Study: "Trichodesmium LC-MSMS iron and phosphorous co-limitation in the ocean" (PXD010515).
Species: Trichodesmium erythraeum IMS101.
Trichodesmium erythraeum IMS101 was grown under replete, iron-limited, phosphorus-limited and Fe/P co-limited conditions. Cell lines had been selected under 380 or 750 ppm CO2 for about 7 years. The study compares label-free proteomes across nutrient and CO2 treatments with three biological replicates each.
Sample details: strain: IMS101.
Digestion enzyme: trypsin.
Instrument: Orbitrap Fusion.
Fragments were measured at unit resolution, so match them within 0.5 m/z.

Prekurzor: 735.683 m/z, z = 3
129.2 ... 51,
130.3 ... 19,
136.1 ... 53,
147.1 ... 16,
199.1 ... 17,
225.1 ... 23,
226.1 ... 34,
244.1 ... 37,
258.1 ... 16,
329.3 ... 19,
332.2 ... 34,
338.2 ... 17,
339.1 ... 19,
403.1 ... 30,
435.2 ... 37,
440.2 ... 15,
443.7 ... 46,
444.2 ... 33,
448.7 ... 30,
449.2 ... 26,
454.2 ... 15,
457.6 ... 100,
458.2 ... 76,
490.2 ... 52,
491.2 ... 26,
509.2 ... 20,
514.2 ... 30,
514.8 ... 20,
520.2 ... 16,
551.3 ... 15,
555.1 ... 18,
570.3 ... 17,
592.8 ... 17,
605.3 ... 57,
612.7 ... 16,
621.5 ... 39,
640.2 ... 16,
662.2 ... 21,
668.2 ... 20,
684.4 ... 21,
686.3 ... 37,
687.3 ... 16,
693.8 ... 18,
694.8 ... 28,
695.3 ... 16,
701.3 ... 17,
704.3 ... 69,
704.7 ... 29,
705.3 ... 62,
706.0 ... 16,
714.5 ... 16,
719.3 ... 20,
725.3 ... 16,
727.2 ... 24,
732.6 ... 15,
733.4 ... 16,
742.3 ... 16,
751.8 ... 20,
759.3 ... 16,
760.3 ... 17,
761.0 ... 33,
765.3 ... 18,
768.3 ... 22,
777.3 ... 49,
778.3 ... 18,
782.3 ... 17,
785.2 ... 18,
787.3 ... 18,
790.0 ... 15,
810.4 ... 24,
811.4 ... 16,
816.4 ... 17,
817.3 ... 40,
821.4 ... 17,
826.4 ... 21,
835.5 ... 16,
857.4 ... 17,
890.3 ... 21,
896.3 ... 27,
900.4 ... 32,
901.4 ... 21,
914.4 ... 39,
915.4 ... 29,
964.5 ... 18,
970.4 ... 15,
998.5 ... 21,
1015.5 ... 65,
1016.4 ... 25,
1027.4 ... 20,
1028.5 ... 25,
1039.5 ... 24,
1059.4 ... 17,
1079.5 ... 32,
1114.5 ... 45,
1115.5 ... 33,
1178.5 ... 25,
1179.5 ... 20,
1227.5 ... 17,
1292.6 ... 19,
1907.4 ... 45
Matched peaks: 129.2 -> y1-H2O, 147.1 -> y1, 226.1 -> b2-H2O, 244.1 -> b2, 258.1 -> y2-NH3, 332.2 -> y3, 403.1 -> y4, 457.6 -> b8(2+), 490.2 -> y5, 514.2 -> b9(2+), 605.3 -> y6, 621.5 -> b11(2+), 662.2 -> b6, 694.8 -> b12(2+), 704.3 -> y7, 706.0 -> y13-H2O(2+), 742.3 -> b13-H2O(2+), 751.8 -> b13(2+), 759.3 -> b7-H2O, 760.3 -> b7-NH3, 777.3 -> b7, 778.3 -> b7 13C, 817.3 -> y8, 857.4 -> y16-H2O(2+), 896.3 -> b8-H2O, 914.4 -> b8, 915.4 -> b8 13C, 964.5 -> y9, 1027.4 -> b9, 1039.5 -> y19(2+), 1079.5 -> y10, 1178.5 -> y11, 1179.5 -> y11 13C
Best match: KDTETSN[Deamidated]HLVDM[Oxidation]IVDSAGQK
Estimated probability: 0.95
Other contenders: -
Formula: C90H149N25O37S
Backbone bonds with an ion: 15 of 19
Protein match: 6-phosphogluconate dehydrogenase, decarboxylating (Tery_1834, Q114I4)